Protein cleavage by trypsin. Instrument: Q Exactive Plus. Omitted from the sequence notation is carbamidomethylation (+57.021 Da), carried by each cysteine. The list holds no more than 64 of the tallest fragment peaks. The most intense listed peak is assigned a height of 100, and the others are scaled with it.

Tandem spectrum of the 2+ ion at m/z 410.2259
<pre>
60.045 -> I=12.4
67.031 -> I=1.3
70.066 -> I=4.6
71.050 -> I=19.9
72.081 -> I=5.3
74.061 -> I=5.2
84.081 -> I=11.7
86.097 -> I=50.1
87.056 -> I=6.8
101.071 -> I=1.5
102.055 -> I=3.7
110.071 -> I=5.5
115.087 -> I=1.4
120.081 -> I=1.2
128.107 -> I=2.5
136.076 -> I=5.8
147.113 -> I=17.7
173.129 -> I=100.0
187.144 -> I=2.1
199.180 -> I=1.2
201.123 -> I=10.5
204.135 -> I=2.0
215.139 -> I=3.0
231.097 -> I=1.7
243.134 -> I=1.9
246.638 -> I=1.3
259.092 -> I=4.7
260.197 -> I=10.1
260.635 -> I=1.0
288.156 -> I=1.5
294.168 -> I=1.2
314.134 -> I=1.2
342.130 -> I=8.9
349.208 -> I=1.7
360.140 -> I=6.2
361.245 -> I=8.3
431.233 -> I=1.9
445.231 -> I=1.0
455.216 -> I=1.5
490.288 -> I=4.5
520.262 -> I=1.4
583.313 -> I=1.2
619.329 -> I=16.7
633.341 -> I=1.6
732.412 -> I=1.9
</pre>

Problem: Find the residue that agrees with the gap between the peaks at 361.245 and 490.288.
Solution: Observed difference: 129.043. Matching residue: glutamate (E). Residue mass: 129.043.

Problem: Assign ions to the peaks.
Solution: y1 147.113; y2 260.197; y3 361.245; y4 490.288; y5 619.329; y6 732.412; b2 201.123; a1 60.045; a2 173.129; internal TL-CO 187.144; internal TL 215.139; internal ET 231.097; internal LE 243.134; internal EE 259.092; internal EET-H2O 342.130; internal EET 360.140; imm. T 74.061; imm. K-NH3 84.081; imm. L/I 86.097; imm. E 102.055

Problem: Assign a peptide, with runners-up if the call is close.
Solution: SLEETLK
Chance of being right: 85%
Next best: SIEETLK - 10%

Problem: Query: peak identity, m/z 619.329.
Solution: Peak m/z 619.329 -> y5: the last 5 residues (EETLK), charge 1+.

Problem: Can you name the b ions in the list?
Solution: b2.

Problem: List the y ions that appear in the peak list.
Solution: y1, y2, y3, y4, y5 and y6.